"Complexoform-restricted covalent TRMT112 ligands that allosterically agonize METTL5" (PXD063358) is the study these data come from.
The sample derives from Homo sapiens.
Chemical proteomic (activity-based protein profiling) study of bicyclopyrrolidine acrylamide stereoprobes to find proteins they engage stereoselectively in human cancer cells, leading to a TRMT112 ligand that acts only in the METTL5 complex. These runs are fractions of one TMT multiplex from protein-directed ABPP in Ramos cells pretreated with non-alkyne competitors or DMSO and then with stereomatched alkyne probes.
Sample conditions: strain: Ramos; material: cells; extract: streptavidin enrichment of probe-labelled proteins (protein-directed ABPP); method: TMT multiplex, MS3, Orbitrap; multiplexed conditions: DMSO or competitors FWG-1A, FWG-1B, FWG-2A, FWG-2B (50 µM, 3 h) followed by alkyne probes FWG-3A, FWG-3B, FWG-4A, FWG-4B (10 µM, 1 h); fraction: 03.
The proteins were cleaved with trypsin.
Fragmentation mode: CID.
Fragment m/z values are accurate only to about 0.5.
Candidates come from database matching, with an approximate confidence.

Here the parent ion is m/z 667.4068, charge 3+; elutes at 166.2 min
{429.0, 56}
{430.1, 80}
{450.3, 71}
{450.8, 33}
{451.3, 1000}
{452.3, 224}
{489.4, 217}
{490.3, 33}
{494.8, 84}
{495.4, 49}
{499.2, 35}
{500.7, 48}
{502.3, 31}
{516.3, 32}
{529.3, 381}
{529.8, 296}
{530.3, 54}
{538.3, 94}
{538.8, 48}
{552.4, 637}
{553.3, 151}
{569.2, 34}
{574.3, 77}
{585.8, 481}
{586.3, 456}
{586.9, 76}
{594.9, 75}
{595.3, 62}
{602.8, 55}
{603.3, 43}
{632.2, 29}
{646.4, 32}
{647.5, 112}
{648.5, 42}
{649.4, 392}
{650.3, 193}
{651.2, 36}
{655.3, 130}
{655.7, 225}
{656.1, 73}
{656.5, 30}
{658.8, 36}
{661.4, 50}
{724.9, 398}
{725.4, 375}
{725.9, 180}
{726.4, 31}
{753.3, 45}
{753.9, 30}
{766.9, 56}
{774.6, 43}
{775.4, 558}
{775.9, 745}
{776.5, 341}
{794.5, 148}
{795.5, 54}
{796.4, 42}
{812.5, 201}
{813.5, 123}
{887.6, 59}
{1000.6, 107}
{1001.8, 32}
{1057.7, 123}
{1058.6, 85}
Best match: [+304.2071]-TALLAIIGFM[+15.9949]PTK[+304.2071]
Posterior probability: 0.99
Runners-up: none
Mods: a TMTpro tag on the N-terminus, oxidation on M10 and a TMTpro tag on K13
Chemical formula: C81[13C]14H160N16[15N]4O23S
Monoisotopic mass: 1999.2037 Da
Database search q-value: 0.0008
Organism: Homo sapiens
Precursor neutral mass: 1999.199 Da
Order not fixed by the main ion series: T1-A5, I7-G8, F9-M10
Marked peaks: 451.3 = y_1, 552.4 = y_2, 649.4 = y_3, 774.6 = b_5, 887.6 = b_6, 1057.7 = b_8, 529.3 = b_8^2, 724.9 = b_11^2, 775.9 = b_12^2, 1000.6 = b_7 or y_6, 452.3 = y_1 iso1, 553.3 = y_2 iso1, 650.3 = y_3 iso1, 1058.6 = b_8 iso1